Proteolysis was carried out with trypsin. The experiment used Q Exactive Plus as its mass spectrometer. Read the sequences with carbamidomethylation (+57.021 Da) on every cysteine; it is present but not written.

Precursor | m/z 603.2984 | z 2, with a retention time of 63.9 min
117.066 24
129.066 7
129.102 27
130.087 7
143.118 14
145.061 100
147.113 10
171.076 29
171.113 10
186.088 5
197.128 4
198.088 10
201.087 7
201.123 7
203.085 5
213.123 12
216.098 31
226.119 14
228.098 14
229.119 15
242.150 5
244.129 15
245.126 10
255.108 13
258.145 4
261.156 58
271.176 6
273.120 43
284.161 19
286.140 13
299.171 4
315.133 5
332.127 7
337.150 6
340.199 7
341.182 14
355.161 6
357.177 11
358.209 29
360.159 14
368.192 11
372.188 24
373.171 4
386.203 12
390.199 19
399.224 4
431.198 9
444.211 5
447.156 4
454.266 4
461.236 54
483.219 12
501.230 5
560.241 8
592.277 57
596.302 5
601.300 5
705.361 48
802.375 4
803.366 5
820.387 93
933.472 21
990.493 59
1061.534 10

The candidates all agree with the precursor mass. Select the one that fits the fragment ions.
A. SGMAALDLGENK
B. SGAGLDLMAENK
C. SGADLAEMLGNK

B, which is SGAGLDLMAENK. Matched ions (b and y): 5 for A, 15 for B and 7 for C.

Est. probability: 99%
Annotated peaks: a2+ = 117.066, int GA = 129.066, y1-H2O+ = 129.102, y1-NH3+ = 130.087, int GL-CO = 143.118, b2+ = 145.061, y1+ = 147.113, int GL = 171.113, int GAG = 186.088, b3-H2O+ = 198.088, int AE = 201.087, int LD-CO = 201.123, int MA = 203.085, b3+ = 216.098, int LD = 229.119, int AGL = 242.150, y2-NH3+ = 244.129, a4+ = 245.126, b4-H2O+ = 255.108, y2+ = 261.156, b4+ = 273.120, int GLD = 286.140, int GAGL = 299.171, int AEN = 315.133, int MAE = 332.127, int AGLD = 357.177, a5+ = 358.209, int DLM = 360.159, b5-H2O+ = 368.192, y3-H2O+ = 372.188, y3-NH3+ = 373.171, b5+ = 386.203, y3+ = 390.199, int GLDL = 399.224, int DLMA = 431.198, y4-NH3+ = 444.211, y4+ = 461.236, b6-H2O+ = 483.219, b6+ = 501.230, y5+ = 592.277, b7-H2O+ = 596.302, y6+ = 705.361, y7-H2O+ = 802.375, y7-NH3+ = 803.366, y7+ = 820.387, y8+ = 933.472, y9+ = 990.493, y10+ = 1061.534